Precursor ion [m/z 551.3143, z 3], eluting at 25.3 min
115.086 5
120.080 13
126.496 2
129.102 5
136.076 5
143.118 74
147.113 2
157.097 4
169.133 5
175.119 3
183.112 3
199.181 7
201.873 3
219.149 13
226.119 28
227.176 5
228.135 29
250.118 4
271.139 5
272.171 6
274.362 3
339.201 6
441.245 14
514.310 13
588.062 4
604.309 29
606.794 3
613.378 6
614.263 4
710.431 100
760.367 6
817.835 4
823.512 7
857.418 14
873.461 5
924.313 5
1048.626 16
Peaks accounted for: 175.12 = y1+; 272.17 = y2+; 514.31 = y4+; 613.38 = y5+; 710.43 = y6+; 823.51 = y7+; 1048.63 = y9+; 228.14 = b2+; 441.25 = b4+; 604.31 = b5+; 143.12 = a1+; 129.10 = internal-GV-CO; 157.10 = internal-GV; 226.12 = internal-PQ; 271.14 = internal-GVN; 339.20 = internal-PQI; 136.08 = Imm-Y
Likeliest peptide: [+57.0215]-LGVNYPQIPVNKPR
Match confidence: 0.75
Observed mass: 1650.921 Da

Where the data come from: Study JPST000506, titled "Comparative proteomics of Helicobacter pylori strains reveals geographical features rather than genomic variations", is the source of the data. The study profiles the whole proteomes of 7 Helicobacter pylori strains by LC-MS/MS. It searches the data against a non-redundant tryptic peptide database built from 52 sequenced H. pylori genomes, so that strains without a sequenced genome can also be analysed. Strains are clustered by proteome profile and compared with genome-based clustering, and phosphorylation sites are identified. Experimental condition: organism: Helicobacter pylori. Digestion protease: trypsin.